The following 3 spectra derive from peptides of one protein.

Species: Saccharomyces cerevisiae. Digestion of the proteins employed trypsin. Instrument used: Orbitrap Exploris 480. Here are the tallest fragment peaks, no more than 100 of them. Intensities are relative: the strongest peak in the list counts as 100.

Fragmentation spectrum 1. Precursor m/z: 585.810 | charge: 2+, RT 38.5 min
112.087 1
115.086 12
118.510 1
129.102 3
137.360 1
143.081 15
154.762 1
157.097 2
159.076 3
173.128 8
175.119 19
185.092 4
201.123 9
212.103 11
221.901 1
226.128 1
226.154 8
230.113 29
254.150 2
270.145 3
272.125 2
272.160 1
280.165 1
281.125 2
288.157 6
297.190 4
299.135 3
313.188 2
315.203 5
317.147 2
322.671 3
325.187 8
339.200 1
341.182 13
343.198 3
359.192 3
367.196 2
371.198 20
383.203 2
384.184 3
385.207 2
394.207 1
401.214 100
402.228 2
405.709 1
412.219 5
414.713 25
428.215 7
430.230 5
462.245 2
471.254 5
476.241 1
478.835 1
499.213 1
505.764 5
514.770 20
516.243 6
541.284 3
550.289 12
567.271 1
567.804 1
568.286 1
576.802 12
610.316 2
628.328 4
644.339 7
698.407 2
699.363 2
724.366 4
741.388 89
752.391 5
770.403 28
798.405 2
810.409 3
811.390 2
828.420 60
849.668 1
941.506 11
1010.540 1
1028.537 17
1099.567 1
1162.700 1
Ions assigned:
401.214 → y3
741.388 → y6
828.420 → y7
230.113 → b3
770.403 → b8
414.713 → y7 2+
514.770 → y9 2+
371.198 → y6 2+
175.119 → y1
1028.537 → y9
143.081 → b2
341.182 → PKD internal
115.086 → a2
576.802 → p-H2O 2+
550.289 → y10 2+
212.103 → b3-H2O
941.506 → y8
201.123 → SL internal
173.128 → SL-CO internal
325.187 → b4-H2O
226.154 → PK internal
644.339 → y5
428.215 → SPKD internal
516.243 → y4
288.157 → SLS internal
505.764 → y9-H2O 2+
430.230 → b5
315.203 → a4
471.254 → y8 2+
752.391 → b8-H2O
412.219 → b5-H2O
724.366 → y6-NH3
185.092 → SP internal
359.192 → ASLS internal
159.076 → AS internal
270.145 → SLS-H2O internal
343.198 → b4
322.671 → y5 2+
541.284 → y10-H2O 2+
810.409 → y7-H2O
384.184 → y3-NH3
811.390 → y7-NH3
383.203 → y3-H2O
385.207 → SLSP internal
254.150 → ASL-H2O internal
462.245 → y8-H2O 2+
313.188 → SPK internal
157.097 → SP-CO internal
1099.567 → y10
405.709 → y7-H2O 2+
272.160 → ASL internal
499.213 → y4-NH3
112.087 → R-NH3 immonium
Best hit: AASLSPKDPER
How sure: 99%

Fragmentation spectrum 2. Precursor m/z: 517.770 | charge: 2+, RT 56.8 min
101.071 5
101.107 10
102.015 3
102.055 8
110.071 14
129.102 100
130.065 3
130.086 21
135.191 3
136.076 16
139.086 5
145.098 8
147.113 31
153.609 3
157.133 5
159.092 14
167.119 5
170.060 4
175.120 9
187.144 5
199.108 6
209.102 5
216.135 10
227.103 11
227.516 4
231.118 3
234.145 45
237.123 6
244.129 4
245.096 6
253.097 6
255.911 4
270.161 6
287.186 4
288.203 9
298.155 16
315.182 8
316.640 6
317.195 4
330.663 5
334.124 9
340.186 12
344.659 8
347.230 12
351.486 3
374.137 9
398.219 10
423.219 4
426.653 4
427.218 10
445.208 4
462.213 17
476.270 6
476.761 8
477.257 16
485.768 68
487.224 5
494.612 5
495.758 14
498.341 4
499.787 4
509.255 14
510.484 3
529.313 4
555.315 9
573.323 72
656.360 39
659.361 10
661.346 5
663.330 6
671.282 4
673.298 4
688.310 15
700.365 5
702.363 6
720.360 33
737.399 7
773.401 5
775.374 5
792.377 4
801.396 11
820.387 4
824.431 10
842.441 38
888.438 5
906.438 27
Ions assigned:
129.102 → y1-H2O
573.323 → y5
485.768 → p-CH4SO 2+
234.145 → y2
656.360 → y6-CH4SO
842.441 → y7-CH4SO
720.360 → y6
147.113 → y1
906.438 → y7
130.086 → y1-NH3
462.213 → b3
298.155 → b2-NH3
688.310 → b5
159.092 → W immonium
509.255 → p-NH3 2+
347.230 → y3
340.186 → PEL internal
801.396 → b6
398.219 → b3-CH4SO
101.107 → a1
216.135 → y2-H2O
824.431 → b7-CH4SO
427.218 → PELS internal
555.315 → y5-H2O
374.137 → M(ox)PE internal
344.659 → b5 2+
102.055 → E immonium
315.182 → b2
737.399 → b6-CH4SO
476.270 → y4
487.224 → M(ox)PEL internal
773.401 → a6
445.208 → y7-NH3 2+
287.186 → a2
671.282 → b5-NH3
Best hit: KWM(ox)PELSK
How sure: 99%

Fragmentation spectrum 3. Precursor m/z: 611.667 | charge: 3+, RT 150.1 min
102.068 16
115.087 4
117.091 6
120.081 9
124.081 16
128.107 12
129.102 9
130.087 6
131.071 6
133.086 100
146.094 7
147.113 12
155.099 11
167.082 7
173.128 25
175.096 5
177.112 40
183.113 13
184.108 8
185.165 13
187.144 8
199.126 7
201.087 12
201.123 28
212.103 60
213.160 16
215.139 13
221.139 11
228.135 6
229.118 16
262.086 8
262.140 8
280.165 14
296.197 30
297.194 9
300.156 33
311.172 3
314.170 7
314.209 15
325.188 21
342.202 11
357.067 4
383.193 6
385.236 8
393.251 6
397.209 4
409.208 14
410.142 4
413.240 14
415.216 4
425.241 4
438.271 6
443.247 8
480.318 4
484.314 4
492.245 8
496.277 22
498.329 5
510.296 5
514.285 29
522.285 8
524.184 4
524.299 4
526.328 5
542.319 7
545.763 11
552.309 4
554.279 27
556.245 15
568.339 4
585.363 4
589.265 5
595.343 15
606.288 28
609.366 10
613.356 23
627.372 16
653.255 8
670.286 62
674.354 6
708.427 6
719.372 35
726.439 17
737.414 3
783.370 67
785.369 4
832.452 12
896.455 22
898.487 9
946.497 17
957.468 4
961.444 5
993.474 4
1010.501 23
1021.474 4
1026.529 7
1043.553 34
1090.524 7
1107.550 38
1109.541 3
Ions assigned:
783.370 → y6
670.286 → y5
1107.550 → y9
719.372 → y6-CH4SO
1043.553 → y9-CH4SO
300.156 → VEA internal
296.197 → b3-H2O
606.288 → y5-CH4SO
201.123 → b2
554.279 → y9 2+
173.128 → a2
613.356 → b6
1010.501 → y8
896.455 → y7
325.188 → LPN internal
726.439 → b7
946.497 → y8-CH4SO
556.245 → y4
595.343 → b6-H2O
314.209 → b3
409.208 → y3
413.240 → LVEA internal
183.113 → b2-H2O
147.113 → y1
832.452 → y7-CH4SO
545.763 → y9-NH3 2+
342.202 → LVE internal
129.102 → y1-H2O
120.081 → F immonium
443.247 → TLVE internal
262.140 → y2
492.245 → y4-CH4SO
653.255 → y5-NH3
1090.524 → y9-NH3
314.170 → EAL internal
542.319 → b5
708.427 → b7-H2O
438.271 → LPNI internal
130.087 → y1-NH3
993.474 → y8-NH3
524.184 → NM(ox)FD internal
585.363 → a6
Best hit: VTLVEALPNILNM(ox)FDK
How sure: 99%

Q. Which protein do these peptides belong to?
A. External NADH-ubiquinone oxidoreductase 1, mitochondrial (NDE1, P40215).

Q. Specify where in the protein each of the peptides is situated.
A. AASLSPKDPER (261-271), KWMPELSK (303-310), VTLVEALPNILNMFDK (314-329).

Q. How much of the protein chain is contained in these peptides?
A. 6% of the protein: 35 of 560 residues.